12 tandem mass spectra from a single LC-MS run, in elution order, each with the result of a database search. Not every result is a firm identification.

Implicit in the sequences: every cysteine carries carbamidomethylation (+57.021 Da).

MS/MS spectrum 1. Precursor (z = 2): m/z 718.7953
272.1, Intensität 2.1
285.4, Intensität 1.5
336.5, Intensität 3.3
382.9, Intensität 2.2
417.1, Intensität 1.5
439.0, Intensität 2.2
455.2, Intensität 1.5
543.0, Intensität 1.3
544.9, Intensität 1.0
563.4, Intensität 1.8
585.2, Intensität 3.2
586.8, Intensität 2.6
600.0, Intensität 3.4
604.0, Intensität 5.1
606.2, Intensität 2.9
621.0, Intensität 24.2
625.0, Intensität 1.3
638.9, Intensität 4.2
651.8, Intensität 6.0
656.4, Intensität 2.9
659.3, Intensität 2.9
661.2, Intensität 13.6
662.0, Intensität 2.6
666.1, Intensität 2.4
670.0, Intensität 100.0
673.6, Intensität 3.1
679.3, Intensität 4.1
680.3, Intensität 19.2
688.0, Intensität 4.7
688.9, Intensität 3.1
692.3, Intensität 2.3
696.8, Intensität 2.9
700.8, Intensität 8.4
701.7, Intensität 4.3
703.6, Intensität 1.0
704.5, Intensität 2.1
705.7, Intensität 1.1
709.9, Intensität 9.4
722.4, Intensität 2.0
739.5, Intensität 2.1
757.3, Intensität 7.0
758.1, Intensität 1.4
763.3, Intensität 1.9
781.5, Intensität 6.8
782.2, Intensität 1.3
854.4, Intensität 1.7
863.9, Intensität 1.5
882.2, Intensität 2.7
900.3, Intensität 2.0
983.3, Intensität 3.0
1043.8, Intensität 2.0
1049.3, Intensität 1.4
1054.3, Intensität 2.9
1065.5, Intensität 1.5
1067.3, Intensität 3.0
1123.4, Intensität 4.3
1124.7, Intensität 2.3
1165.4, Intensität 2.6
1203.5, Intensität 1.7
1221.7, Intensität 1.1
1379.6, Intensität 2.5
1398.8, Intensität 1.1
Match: SKS[Phospho]ATTTPSGS[Phospho]PR
Confidence in the match: 75%
Close rivals: S[Phospho]KSATTTPSGS[Phospho]PR (confidence 15%)
The doubt is over which residue is modified.
What each peak is under the best match:
- 272.1: y2
- 439.0: y3
- 656.4: b6
- 659.3: b7-H3PO4
- 670.0: prec-H3PO4^2
- 680.3: y6
- 709.9: prec-H2O^2
- 757.3: b7
- 758.1: b7 13C
- 882.2: y8
- 900.3: b10-H3PO4
- 983.3: y9
- 1054.3: y10
- 1067.3: b11-H3PO4
- 1123.4: y11-H3PO4
- 1165.4: b11

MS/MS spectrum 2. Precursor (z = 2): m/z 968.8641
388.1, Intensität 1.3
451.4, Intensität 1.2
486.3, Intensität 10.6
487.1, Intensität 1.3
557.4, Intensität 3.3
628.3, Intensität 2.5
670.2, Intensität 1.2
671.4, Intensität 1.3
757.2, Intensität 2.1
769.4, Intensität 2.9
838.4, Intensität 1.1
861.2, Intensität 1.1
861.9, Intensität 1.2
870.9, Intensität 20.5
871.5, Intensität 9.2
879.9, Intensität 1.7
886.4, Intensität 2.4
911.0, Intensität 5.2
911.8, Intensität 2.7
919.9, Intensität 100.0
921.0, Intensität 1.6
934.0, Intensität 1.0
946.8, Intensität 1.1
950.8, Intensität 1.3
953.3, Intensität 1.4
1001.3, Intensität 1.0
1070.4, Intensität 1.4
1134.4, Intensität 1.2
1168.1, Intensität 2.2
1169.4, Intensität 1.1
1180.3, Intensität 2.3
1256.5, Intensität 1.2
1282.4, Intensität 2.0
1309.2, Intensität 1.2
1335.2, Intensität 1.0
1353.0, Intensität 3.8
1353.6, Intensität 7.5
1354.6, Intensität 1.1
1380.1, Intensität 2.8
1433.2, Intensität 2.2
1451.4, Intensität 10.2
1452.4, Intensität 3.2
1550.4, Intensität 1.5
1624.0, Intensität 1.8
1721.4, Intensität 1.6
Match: SKGDS[Phospho]DVS[Phospho]DEEAAPQNK
Confidence in the match: 90%
Close rivals: S[Phospho]KGDSDVS[Phospho]DEEAAPQNK (confidence 5%)
The doubt is over which residue is modified.
What each peak is under the best match:
- 486.3: y4
- 557.4: y5
- 628.3: y6
- 671.4: b7-H3PO4
- 757.2: y7
- 769.4: b7
- 838.4: b8-H3PO4
- 886.4: y8
- 919.9: prec-H3PO4^2
- 953.3: b9-H3PO4
- 1070.4: y10-H3PO4
- 1180.3: b10
- 1282.4: b12-H3PO4
- 1353.6: b13-H3PO4
- 1354.6: b13-H3PO4 13C
- 1433.2: b13-H2O
- 1451.4: b13
- 1452.4: b13 13C

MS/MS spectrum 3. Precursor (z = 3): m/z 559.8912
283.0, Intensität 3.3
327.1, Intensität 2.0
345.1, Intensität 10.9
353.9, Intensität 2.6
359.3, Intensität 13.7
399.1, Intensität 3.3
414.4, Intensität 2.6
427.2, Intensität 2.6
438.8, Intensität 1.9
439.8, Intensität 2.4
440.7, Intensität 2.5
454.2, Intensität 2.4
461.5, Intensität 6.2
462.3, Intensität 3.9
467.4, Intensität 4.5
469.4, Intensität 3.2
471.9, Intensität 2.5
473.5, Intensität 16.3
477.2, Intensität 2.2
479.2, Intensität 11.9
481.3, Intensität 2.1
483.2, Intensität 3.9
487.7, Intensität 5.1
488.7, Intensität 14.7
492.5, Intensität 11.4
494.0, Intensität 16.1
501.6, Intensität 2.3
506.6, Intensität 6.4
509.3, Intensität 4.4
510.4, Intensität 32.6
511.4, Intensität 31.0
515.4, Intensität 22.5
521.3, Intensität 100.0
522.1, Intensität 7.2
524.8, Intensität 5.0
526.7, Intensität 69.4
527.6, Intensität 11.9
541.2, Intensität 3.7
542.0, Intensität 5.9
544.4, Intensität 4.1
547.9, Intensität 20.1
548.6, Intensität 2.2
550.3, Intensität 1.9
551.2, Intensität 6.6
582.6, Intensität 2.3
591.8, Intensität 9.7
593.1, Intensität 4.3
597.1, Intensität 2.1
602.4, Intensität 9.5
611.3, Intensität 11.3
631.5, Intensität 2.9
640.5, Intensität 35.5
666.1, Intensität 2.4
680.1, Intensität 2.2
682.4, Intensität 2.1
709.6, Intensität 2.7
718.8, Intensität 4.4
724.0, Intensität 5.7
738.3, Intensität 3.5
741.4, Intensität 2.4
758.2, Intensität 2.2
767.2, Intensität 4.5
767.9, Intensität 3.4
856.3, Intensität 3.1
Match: SGSS[Phospho]PGLRDGSGT[Phospho]PSR
Confidence in the match: 80%
Close rivals: SGS[Phospho]SPGLRDGSGT[Phospho]PSR (confidence 10%)
The doubt is over which residue is modified.
What each peak is under the best match:
- 359.3: y3
- 399.1: b4
- 488.7: b10-H2O^2
- 492.5: b11-H3PO4^2
- 591.8: y11^2
- 611.3: b13-H3PO4^2
- 640.5: y12^2
- 741.4: y7
- 856.3: y8

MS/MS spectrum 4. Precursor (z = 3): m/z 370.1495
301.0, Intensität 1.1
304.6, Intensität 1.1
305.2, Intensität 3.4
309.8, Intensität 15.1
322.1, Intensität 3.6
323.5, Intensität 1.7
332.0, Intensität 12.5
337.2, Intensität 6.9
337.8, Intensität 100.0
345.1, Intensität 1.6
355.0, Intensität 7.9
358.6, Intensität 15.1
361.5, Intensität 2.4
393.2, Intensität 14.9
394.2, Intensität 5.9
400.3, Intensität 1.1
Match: S[Phospho]RS[Phospho]PQAFR
Confidence in the match: 90%
What each peak is:
- 305.2: y2-NH3
- 309.8: y5^2 or b5-H3PO4^2
- 322.1: y2
- 337.8: prec-H3PO4^3
- 358.6: b5^2

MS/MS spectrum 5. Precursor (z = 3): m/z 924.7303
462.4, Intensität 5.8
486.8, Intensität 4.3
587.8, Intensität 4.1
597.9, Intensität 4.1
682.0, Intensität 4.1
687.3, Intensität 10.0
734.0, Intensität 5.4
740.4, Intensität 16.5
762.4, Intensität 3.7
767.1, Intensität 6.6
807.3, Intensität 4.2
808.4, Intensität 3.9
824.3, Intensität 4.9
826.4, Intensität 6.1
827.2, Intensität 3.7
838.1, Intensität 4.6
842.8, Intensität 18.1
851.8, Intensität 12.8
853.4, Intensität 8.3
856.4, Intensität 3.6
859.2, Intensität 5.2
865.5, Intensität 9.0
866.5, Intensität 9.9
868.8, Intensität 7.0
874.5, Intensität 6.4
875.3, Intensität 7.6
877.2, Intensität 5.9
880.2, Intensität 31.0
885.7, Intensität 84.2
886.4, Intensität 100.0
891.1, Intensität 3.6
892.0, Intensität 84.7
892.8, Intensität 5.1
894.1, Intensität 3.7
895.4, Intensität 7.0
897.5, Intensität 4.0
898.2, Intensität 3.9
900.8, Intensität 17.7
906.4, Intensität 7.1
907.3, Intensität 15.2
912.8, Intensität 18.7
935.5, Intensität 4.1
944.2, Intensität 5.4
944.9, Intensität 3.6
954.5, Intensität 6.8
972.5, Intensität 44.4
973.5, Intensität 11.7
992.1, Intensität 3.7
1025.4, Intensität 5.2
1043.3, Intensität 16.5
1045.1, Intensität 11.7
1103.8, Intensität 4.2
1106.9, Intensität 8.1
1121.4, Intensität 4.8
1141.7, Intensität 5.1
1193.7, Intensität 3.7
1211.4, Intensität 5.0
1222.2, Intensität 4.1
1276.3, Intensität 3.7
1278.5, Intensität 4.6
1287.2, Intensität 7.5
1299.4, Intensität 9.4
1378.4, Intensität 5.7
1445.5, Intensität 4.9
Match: AKPAAQS[Phospho]EEETATS[Phospho]PAASPTPQSAER
Confidence in the match: 90%
Close rivals: AKPAAQS[Phospho]EEETAT[Phospho]SPAASPTPQSAER (confidence 5%)
The doubt is over which residue is modified.
What each peak is under the best match:
- 462.4: y4
- 687.3: y6
- 740.4: y14^2
- 826.4: y16^2
- 851.8: b17-H3PO4^2
- 865.5: b16^2
- 885.7: y8
- 891.1: y17^2
- 892.0: prec-H3PO4^3
- 895.4: b18-H3PO4^2
- 900.8: b17^2
- 906.4: y18-H3PO4^2
- 954.5: y9-H2O
- 972.5: y9
- 973.5: y9 13C
- 1025.4: y10-H2O
- 1106.9: b22-H3PO4^2
- 1121.4: b10
- 1193.7: y12-H2O
- 1211.4: y12
- 1287.2: y24^2
- 1299.4: b25^2
- 1378.4: y13

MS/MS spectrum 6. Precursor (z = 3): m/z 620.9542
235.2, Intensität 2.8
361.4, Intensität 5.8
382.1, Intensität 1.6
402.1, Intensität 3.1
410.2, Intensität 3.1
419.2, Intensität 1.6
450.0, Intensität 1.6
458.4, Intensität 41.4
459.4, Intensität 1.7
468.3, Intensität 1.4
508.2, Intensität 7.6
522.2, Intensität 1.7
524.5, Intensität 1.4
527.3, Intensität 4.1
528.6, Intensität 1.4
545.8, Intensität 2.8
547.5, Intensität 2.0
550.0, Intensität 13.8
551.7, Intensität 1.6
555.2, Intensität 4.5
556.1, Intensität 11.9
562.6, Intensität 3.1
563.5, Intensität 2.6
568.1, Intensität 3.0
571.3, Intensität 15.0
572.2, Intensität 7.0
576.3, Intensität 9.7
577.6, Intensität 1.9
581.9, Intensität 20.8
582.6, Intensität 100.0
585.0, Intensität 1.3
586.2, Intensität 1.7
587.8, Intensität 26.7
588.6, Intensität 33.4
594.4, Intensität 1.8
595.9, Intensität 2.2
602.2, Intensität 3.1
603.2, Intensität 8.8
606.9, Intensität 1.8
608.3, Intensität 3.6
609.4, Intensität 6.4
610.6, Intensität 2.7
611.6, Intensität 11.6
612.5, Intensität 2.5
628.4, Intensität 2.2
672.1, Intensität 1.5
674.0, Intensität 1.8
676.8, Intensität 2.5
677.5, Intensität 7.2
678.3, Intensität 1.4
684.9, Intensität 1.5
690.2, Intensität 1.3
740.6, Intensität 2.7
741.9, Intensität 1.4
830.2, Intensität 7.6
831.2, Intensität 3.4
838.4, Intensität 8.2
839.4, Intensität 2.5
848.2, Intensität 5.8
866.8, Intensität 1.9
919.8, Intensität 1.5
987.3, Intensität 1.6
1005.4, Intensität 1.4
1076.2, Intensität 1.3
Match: TTS[Phospho]GTASAGPTSRSSGDIK
Confidence in the match: 30%
Close rivals: TTSGT[Phospho]ASAGPTSRSSGDIK (confidence 10%); TTSGTAS[Phospho]AGPTSRSSGDIK (confidence 10%); T[Phospho]TSGTASAGPTSRSSGDIK (confidence 10%)
The doubt is over which residue is modified.
What each peak is under the best match:
- 550.0: b12^2
- 571.3: a6
- 588.6: prec-H3PO4^3
- 628.4: b13^2
- 830.2: y17^2

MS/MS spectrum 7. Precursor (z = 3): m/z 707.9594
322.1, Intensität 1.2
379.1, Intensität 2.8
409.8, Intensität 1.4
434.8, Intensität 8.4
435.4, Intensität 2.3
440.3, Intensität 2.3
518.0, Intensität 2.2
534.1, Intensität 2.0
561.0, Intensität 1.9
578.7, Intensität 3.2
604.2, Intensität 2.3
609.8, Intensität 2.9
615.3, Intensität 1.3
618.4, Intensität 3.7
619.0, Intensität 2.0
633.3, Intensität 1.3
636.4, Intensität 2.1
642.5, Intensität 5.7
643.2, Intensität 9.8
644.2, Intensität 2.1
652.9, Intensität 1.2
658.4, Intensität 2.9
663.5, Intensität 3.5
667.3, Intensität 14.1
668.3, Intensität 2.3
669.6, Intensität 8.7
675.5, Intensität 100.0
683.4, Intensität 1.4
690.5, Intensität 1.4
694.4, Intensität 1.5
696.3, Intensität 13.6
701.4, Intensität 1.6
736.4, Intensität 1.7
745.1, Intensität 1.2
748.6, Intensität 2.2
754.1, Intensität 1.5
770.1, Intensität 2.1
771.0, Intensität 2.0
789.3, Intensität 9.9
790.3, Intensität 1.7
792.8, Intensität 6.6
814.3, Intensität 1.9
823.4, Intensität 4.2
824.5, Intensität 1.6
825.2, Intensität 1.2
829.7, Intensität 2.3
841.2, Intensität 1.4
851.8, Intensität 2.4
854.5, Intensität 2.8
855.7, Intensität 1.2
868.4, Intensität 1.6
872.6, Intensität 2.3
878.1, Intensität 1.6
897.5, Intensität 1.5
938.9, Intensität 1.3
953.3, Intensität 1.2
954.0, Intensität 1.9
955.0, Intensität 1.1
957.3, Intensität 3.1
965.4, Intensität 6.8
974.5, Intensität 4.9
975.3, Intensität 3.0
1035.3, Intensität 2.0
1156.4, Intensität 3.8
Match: SEIRESSPSNS[Phospho]PS[Phospho]PQGFR
Confidence in the match: 90%
Close rivals: SEIRESSPS[Phospho]NSPS[Phospho]PQGFR (confidence 10%)
The doubt is over which residue is modified.
What each peak is under the best match:
- 379.1: y3
- 434.8: y7^2 or b8-H2O^2
- 578.7: b11-H3PO4^2
- 604.2: y5
- 609.8: y10-H2O^2
- 618.4: y11-H3PO4^2
- 667.3: y11^2 or b12-H2O^2
- 675.5: prec-H3PO4^3
- 789.3: b7
- 790.3: b7 13C
- 823.4: b15-H3PO4^2
- 851.8: b16-H3PO4^2
- 872.6: b15^2
- 965.4: b17-H2O^2
- 974.5: b17^2

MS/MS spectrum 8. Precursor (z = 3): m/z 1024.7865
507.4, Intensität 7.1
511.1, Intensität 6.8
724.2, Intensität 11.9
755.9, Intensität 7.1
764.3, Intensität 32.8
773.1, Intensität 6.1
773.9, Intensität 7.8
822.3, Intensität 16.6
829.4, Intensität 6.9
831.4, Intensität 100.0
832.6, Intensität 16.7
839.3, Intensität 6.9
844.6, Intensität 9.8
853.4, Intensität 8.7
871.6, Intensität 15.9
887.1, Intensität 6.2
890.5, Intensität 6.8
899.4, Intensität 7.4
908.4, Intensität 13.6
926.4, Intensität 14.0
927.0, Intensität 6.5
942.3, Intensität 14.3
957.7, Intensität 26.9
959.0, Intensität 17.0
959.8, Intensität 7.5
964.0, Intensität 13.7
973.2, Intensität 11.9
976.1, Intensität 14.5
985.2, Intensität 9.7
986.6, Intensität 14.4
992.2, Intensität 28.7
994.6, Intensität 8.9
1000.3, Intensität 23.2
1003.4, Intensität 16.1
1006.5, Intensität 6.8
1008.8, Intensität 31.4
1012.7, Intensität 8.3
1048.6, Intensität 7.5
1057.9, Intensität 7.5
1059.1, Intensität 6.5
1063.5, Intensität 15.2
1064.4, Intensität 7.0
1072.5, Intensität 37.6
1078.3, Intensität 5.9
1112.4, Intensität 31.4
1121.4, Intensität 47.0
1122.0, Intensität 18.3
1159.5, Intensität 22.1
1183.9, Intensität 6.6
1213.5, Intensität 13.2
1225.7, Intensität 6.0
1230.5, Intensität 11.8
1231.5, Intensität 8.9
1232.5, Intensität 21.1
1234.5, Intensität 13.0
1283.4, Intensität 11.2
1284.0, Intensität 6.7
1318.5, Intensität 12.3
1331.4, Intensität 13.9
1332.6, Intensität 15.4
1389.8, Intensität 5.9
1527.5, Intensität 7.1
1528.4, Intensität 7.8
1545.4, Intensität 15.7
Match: AGS[Phospho]PESPHTEGTGQEPVTAEAQPNISSEGK
Confidence in the match: 60%
Close rivals: AGSPES[Phospho]PHTEGTGQEPVTAEAQPNISSEGK (confidence 25%)
The doubt is over which residue is modified.
What each peak is under the best match:
- 511.1: b6-H3PO4
- 724.2: b15-H3PO4^2
- 764.3: y15^2
- 831.4: y8
- 871.6: b17^2
- 908.4: b19-H3PO4^2
- 926.4: y27^3 or b9-H2O
- 942.3: y9-NH3
- 957.7: b19^2
- 973.2: b20-H3PO4^2
- 992.2: prec-H3PO4^3
- 1000.3: y20^2
- 1008.8: b21-H3PO4^2
- 1072.5: b22-H3PO4^2
- 1112.4: b22-H2O^2 or b11-H2O
- 1121.4: b22^2
- 1159.5: y11
- 1183.9: y23^2
- 1213.5: y12-NH3 or b12-H2O
- 1230.5: y12
- 1232.5: y24^2
- 1234.5: b25-H3PO4^2
- 1283.4: b25^2
- 1331.4: y13
- 1528.4: b15-NH3
- 1545.4: b15

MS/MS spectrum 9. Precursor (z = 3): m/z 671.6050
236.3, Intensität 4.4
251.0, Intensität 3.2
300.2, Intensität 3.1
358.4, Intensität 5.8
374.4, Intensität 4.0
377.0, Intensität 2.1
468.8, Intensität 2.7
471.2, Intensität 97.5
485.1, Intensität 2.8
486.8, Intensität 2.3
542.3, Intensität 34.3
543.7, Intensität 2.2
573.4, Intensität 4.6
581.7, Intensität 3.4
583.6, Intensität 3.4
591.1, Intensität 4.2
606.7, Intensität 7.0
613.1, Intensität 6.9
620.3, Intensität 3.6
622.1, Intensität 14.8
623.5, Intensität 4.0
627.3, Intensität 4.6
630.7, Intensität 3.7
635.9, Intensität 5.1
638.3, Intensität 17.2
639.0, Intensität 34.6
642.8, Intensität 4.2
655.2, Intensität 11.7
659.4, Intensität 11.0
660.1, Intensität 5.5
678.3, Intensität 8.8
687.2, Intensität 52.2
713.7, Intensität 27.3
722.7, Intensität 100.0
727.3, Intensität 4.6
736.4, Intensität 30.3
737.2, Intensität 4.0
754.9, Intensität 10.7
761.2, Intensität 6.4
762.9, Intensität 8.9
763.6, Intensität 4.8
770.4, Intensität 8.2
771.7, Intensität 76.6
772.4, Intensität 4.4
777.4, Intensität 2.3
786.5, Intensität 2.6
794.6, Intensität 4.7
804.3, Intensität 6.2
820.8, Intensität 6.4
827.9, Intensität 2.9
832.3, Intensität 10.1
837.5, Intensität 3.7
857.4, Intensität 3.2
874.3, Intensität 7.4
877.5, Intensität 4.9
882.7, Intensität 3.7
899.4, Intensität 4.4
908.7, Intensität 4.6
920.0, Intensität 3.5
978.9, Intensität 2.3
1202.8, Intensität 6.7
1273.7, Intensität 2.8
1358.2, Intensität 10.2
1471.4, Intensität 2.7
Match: HS[Phospho]SLPTES[Phospho]DEDIAPAQR
Confidence in the match: 50%
Close rivals: HSS[Phospho]LPTES[Phospho]DEDIAPAQR (confidence 40%)
The doubt is over which residue is modified.
What each peak is under the best match:
- 236.3: y4^2
- 471.2: y4
- 542.3: y5
- 573.4: b10-H3PO4^2
- 591.1: y10^2
- 622.1: b10^2
- 630.7: b11-H3PO4^2
- 638.3: y6-NH3
- 639.0: prec-H3PO4^3
- 687.2: b12-H3PO4^2
- 722.7: b13-H3PO4^2
- 727.3: b12-H2O^2
- 736.4: b12^2
- 754.9: y13^2
- 770.4: y7
- 771.7: b13^2
- 804.3: a7
- 832.3: b7
- 899.4: y8
- 920.0: b16^2
- 1471.4: b12

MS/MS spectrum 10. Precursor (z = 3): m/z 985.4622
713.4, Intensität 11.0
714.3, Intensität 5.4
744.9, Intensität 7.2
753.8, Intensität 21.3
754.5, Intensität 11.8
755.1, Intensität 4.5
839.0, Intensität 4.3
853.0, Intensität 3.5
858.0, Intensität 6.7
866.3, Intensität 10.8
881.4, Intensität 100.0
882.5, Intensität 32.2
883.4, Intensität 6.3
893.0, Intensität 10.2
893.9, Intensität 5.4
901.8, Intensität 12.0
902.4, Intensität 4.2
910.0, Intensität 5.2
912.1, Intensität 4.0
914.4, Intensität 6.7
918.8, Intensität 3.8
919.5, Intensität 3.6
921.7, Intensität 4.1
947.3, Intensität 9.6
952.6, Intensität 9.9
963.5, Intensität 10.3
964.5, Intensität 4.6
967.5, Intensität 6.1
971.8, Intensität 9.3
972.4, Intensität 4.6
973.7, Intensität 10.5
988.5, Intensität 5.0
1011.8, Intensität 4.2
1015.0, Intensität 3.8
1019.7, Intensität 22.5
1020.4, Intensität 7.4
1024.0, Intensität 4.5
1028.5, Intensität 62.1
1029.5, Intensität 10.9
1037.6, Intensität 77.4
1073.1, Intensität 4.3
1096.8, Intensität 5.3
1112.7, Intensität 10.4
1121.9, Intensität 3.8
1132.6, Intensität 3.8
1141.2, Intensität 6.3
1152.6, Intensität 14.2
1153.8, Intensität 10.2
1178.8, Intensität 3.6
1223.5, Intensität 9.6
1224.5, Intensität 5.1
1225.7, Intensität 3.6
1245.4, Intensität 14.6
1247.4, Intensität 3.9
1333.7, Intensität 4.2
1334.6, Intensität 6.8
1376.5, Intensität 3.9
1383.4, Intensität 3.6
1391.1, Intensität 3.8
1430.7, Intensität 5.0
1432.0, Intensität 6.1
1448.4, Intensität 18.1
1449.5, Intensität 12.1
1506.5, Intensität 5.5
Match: NS[Phospho]PSPKPMGTAQGDPGEAGTLPAPEAAGIR
Confidence in the match: 55%
Close rivals: NSPS[Phospho]PKPMGTAQGDPGEAGTLPAPEAAGIR (confidence 35%)
The doubt is over which residue is modified.
What each peak is under the best match:
- 713.4: y7
- 714.3: y7 13C
- 753.8: y16^2
- 853.0: b18-H3PO4^2
- 866.3: b17^2
- 881.4: y9
- 882.5: y9 13C
- 893.0: b18-H2O^2
- 901.8: b18^2
- 919.5: b8
- 971.8: b20-H2O^2
- 988.5: b21-H3PO4^2
- 1028.5: b21-H2O^2
- 1037.6: b21^2
- 1112.7: b23-H2O^2
- 1132.6: y24^2
- 1152.6: y12
- 1153.8: y12 13C
- 1223.5: y13
- 1224.5: y13 13C
- 1245.4: y26^2
- 1448.4: b14
- 1449.5: b14 13C

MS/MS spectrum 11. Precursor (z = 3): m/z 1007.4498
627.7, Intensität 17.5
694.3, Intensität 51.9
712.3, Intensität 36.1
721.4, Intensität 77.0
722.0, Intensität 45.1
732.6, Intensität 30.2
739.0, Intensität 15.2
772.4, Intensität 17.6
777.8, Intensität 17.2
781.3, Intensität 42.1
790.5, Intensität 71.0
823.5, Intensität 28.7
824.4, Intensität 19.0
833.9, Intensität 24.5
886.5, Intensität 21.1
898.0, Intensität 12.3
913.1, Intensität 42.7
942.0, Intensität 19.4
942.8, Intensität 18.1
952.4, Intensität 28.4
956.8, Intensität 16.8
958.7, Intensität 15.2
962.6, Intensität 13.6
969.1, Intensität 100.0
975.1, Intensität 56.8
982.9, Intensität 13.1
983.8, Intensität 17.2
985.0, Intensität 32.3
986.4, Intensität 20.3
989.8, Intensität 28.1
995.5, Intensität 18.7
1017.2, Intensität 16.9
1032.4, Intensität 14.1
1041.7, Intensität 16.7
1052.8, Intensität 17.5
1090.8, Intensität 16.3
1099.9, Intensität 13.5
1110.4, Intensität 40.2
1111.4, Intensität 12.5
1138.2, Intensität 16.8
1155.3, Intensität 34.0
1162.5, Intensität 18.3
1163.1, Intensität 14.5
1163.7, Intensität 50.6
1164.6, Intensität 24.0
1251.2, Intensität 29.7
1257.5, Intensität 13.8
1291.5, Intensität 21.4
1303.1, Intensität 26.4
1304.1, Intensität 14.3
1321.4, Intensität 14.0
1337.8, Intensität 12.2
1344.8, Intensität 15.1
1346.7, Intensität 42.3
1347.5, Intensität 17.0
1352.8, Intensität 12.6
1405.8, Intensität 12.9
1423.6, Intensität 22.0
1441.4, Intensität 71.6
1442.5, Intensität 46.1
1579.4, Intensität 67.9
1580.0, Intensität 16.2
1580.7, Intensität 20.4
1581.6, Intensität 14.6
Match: LSQSSQDSS[Phospho]PVRNLPSFGTEEPAYSTR
Confidence in the match: 80%
What each peak is:
- 627.7: b12-H3PO4^2
- 694.3: y6
- 721.4: y13^2
- 777.8: y14^2
- 781.3: b14-H2O^2
- 790.5: b14^2
- 823.5: y7
- 824.4: y7 13C
- 913.1: y16^2
- 952.4: y8
- 962.6: y17^2
- 975.1: prec-H3PO4^3
- 1099.9: b20^2
- 1110.4: y10
- 1111.4: y10 13C
- 1138.2: y20^2
- 1163.7: b22-H3PO4^2 or b21^2
- 1257.5: y11
- 1303.1: y23^2
- 1344.8: y12
- 1346.7: y24^2
- 1423.6: b26^2
- 1441.4: y13
- 1442.5: y13 13C

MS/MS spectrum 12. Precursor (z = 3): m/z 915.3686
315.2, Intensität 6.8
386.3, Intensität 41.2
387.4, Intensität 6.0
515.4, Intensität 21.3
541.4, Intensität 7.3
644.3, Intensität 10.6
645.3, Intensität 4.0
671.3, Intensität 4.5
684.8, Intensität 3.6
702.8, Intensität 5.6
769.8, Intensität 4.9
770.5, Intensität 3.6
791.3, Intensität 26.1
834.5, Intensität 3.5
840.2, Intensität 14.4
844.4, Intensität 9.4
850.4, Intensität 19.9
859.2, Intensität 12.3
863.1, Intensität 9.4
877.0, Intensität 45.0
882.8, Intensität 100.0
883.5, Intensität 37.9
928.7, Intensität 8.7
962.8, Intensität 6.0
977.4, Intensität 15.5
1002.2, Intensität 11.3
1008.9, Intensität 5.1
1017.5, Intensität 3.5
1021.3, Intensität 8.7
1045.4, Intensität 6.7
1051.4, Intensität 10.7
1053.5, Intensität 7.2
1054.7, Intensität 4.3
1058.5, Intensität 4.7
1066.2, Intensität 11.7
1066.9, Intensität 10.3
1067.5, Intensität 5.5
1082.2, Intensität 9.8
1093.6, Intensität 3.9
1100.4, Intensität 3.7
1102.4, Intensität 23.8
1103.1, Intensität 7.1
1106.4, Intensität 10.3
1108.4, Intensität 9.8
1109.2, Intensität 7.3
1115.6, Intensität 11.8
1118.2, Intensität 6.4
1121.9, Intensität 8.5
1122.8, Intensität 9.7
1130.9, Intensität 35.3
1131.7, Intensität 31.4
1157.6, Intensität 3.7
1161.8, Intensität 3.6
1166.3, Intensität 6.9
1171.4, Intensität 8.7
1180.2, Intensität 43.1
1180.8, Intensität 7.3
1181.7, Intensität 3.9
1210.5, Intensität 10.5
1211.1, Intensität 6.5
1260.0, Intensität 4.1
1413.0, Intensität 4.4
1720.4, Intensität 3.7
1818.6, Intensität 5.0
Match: LLWKPS[Phospho]GDFTDS[Phospho]ESDDFEEPGGR
Confidence in the match: 55%
Close rivals: LLWKPSGDFT[Phospho]DS[Phospho]ESDDFEEPGGR (confidence 15%); LLWKPS[Phospho]GDFT[Phospho]DSESDDFEEPGGR (confidence 10%); LLWKPS[Phospho]GDFTDSES[Phospho]DDFEEPGGR (confidence 10%)
The doubt is over which residue is modified.
What each peak is under the best match:
- 386.3: y4
- 387.4: y4 13C
- 515.4: y5
- 541.4: b4
- 644.3: y6
- 645.3: y6 13C
- 702.8: y12^2
- 769.8: b13-H3PO4^2
- 791.3: y7
- 840.2: y21^3
- 844.4: b7-H2O
- 882.8: prec-H3PO4^3
- 928.7: b16-H3PO4^2
- 977.4: b8 or b16^2
- 1002.2: b17-H3PO4^2
- 1021.3: y9
- 1051.4: b17^2
- 1053.5: y19-H3PO4^2
- 1066.9: b18-H3PO4^2
- 1093.6: y19-H2O^2
- 1102.4: y19^2
- 1106.4: b9-H2O or b18-H2O^2
- 1108.4: y10
- 1109.2: y10 13C
- 1115.6: b18^2
- 1130.9: b19-H3PO4^2
- 1157.6: y20-H2O^2
- 1166.3: y20^2
- 1171.4: b19-NH3^2 or b19-H2O^2
- 1180.2: b19^2
- 1210.5: y21-H3PO4^2

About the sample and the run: Taxonomy: Mus musculus. Conditions of this sample: run type: fraction series; material: testis; extract: phosphopeptides, SCX-IMAC enrichment; fraction: 6. The digestion used trypsin. These are CID spectra acquired on LTQ Orbitrap. MS2 resolution: low (0.5 m/z tolerance).